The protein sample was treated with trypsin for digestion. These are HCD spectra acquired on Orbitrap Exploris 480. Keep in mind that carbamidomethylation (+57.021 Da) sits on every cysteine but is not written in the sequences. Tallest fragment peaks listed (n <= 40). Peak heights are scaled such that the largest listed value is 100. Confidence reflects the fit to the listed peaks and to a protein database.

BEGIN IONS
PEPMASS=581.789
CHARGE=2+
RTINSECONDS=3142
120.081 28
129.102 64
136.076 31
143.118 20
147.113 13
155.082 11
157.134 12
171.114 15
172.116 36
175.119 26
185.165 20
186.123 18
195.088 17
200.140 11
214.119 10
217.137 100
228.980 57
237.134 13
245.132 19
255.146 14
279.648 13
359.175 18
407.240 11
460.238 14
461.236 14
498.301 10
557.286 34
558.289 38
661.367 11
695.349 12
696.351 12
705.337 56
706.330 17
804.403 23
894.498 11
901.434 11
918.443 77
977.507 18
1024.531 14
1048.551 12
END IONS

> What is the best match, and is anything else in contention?
MINVGFYYR (0.99)

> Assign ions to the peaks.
{"217.137": "a2", "918.443": "y7", "705.337": "y5", "136.076": "Y immonium", "120.081": "F immonium", "175.119": "y1", "804.403": "y6", "245.132": "b2", "359.175": "b3", "186.123": "internal NV-CO", "214.119": "internal NV"}